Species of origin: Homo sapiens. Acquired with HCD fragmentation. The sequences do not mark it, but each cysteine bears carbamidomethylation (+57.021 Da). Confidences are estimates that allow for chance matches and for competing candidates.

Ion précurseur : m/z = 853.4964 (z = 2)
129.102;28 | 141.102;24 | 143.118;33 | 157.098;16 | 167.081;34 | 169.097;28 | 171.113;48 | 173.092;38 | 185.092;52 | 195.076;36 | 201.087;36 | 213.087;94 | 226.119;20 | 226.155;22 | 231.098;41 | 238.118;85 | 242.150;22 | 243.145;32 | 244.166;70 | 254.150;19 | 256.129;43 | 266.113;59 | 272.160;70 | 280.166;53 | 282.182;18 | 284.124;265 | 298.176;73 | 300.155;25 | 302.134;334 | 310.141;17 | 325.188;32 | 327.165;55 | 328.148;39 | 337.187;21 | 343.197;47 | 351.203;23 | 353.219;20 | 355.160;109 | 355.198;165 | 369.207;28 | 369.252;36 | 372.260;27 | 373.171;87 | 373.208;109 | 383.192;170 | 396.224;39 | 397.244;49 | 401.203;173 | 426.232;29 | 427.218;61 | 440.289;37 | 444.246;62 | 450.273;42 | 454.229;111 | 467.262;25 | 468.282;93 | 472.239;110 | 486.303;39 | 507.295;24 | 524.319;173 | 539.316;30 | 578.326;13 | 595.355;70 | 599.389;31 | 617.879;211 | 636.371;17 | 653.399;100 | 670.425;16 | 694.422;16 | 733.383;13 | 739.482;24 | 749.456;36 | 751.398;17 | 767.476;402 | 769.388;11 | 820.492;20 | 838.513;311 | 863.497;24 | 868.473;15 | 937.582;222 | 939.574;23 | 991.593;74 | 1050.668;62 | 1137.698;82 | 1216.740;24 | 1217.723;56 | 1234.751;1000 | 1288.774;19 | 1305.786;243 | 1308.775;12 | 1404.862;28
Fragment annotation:
ion	m/z
y2	244.166
y3	372.260
y4	486.303
y5	599.389
y6	670.425
y7	767.476
y8	838.513
y9	937.582
y10	1050.668
y11	1137.698
y12	1234.751
y12++	617.879
y13	1305.786
y13++	653.399
y14	1404.862
b2	231.098
b3	302.134
b4	401.203
b5	472.239
b9	868.473
y1-H2O	129.102
y2-H2O	226.155
y12-H2O	1216.740
y12-NH3	1217.723
y14-NH3++	694.422
b2-H2O	213.087
b3-H2O	284.124
b4-H2O	383.192
b5-H2O	454.229
b8-H2O	751.398
a4	373.208
a5	444.246
int AP-CO	141.102
int AV-CO	143.118
int PS-CO	157.098
int PS-H2O	167.081
int AP	169.097
int AV	171.113
int TA	173.092
int PS	185.092
int APS-H2O	238.118
int AVA	242.150
int NK	243.145
int TAV-H2O	254.150
int APS	256.129
int TAV	272.160
int PSL-H2O	280.166
int PAL	282.182
int PSL	298.176
int TAVA	343.197
int APAL	353.219
int VAPS	355.198
int PALN	396.224
int PSLV	397.244
int PSLVA	468.282
int PALNK	524.319
Suggested sequence: ETAVAPSLVAPALNKPK, 0.99
PTMs: none | Cleavages seen: 14 of 16 | From protein: Microtubule-associated protein RP/EB family member 1 (MAPRE1, Q15691) | Measured neutral mass: 1704.978 Da | Residues whose order the peaks leave open: E1-T2, P16-K17